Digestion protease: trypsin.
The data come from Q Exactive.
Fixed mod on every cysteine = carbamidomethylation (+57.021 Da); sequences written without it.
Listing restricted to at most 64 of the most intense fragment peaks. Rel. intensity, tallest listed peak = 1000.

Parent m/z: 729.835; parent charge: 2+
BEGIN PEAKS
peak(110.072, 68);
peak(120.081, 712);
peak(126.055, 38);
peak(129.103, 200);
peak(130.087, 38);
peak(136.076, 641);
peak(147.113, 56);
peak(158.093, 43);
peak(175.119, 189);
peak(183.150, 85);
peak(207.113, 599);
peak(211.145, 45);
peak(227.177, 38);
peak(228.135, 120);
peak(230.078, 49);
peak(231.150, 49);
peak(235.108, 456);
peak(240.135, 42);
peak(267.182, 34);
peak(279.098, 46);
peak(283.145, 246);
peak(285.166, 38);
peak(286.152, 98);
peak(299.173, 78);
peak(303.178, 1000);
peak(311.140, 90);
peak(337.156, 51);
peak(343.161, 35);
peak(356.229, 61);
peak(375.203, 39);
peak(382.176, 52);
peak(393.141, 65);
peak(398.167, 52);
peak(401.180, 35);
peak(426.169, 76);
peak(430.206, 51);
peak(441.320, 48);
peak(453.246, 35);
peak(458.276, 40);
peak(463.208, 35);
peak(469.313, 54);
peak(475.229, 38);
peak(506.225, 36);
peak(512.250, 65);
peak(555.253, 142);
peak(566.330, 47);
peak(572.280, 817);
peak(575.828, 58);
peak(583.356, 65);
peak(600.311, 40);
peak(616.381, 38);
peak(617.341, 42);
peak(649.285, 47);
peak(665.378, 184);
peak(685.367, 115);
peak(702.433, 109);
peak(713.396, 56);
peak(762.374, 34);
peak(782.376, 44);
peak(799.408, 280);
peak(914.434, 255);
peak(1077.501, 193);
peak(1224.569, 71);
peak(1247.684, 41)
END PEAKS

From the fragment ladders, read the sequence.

The precursor sits at m/z 729.835 with charge 2+, so the neutral mass is 1457.655 Da.

y ladder as read from the C-terminus, with water plus a proton (19.018) as the base:
y1 175.119: +156.101 = R
y2 303.178: +128.059 = Q
y4 475.229: +172.051 = a gap, perhaps D + G
y5 572.280: +97.051 = P
y6 685.367: +113.087 = L/I
y7 799.408: +114.041 = N
y8 914.434: +115.026 = D
y9 1077.501: +163.067 = Y
y10 1224.569: +147.068 = F
From the last y ion up to MH+: 234.09 = a gap, perhaps A + Y, or F + S, or H + P

b ladder as read from the N-terminus, with a proton (1.007) as the base:
b2 235.108: +234.101 = a gap, perhaps A + Y, or F + S, or H + P
b3 382.176: +147.068 = F

From these steps alone: [gap 234.101]FYDNLP[gap 172.051]QR. I and L are not distinguished.

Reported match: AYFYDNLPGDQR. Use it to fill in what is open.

The gap of 234.101 is AY, calculated 234.100.
The gap of 172.051 is GD, calculated 172.048.
Peptide mass: 1457.658 Da (calculated).

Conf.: secure, 99%
Identified fragments:
120.081 imm. F
136.076 imm. Y
158.093 y1-NH3
175.119 y1
183.150 internal LP-CO
207.113 a2
211.145 internal LP
228.135 internal NL
230.078 internal DN
235.108 b2
279.098 internal YD
283.145 internal YF-CO
285.166 y2-H2O
286.152 y2-NH3
303.178 y2
311.140 internal YF
343.161 internal DNL
382.176 b3
393.141 internal YDN
398.167 internal PGDQ
401.180 y3-NH3
426.169 internal FYD
475.229 y4
506.225 internal YDNL
555.253 y5-NH3
572.280 y5
685.367 y6
782.376 y7-NH3
799.408 y7
914.434 y8
1077.501 y9
1224.569 y10